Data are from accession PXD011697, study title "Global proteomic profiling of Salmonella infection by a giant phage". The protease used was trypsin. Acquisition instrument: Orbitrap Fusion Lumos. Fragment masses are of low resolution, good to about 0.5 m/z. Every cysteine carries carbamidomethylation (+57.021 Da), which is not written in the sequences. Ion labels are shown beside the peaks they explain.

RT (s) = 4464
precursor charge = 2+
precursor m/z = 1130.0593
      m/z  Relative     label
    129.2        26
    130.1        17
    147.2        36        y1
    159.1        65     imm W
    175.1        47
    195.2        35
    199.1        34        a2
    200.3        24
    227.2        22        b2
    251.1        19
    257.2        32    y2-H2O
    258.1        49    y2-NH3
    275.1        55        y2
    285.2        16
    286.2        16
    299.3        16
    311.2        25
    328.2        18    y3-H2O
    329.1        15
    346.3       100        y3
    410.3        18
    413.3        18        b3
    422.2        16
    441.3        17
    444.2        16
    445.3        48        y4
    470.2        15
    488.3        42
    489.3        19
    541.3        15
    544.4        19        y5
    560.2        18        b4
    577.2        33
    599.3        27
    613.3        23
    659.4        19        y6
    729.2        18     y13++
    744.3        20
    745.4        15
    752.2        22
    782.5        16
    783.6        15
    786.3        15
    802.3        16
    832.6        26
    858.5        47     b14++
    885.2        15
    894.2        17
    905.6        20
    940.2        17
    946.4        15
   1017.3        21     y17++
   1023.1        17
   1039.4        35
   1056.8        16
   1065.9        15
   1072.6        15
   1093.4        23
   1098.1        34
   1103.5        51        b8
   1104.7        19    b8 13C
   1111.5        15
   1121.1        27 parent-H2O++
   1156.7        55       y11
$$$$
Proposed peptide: LLWM[Oxidation]QDHYPLTADDVVAQK (firm)
PTMs: oxidation on M4; Calculated mass: 2258.1042 Da; Precursor mass error: -0.0 ppm; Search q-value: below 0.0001; Measured neutral mass: 2258.104 Da; Residues the ladder does not order: Q5-D6, H7-Y8, P9-D13